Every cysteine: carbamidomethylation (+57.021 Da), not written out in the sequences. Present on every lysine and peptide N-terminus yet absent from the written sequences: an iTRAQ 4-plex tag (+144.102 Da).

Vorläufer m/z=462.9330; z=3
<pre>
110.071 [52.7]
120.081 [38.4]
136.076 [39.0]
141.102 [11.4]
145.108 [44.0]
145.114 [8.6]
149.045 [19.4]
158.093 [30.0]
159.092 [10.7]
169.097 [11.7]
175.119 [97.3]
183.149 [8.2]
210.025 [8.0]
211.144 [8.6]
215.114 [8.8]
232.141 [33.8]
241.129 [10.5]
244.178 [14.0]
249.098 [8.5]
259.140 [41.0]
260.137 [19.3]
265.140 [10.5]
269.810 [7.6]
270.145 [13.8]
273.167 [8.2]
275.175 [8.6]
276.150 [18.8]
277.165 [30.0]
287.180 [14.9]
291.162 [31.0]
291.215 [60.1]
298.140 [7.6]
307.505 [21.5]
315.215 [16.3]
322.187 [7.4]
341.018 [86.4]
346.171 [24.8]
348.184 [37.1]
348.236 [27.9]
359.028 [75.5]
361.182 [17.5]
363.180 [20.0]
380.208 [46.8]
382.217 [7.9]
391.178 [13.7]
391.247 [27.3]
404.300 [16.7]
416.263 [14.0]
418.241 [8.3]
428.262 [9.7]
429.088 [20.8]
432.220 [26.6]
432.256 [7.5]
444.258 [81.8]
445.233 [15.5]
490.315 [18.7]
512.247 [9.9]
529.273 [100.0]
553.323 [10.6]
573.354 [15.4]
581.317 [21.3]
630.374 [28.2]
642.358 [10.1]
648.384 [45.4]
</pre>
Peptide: VFVTGPLPAEGR (confidence 0.99)
Calculated monoisotopic mass: 1385.7789 Da
Intensity explained: 36%
Organism: Mus musculus
Order taken from the database: T4-G5
Ions assigned: immonium F 120.081, intact tag 145.108, y1-NH3 158.093, y1 175.119, y2-NH3 215.114, y2 232.141, b1 244.178, y5^2 265.140, internal PAE 298.140, y3 361.182, b2 391.247, y4 432.220, b3 490.315, y5-NH3 512.247, y5 529.273, b4-H2O 573.354, b5-H2O 630.374, y6 642.358, b5 648.384

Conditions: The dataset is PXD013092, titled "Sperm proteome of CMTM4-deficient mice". Biological source: Mus musculus. Protease used: trypsin. Measurements were performed with Q Exactive as the instrument.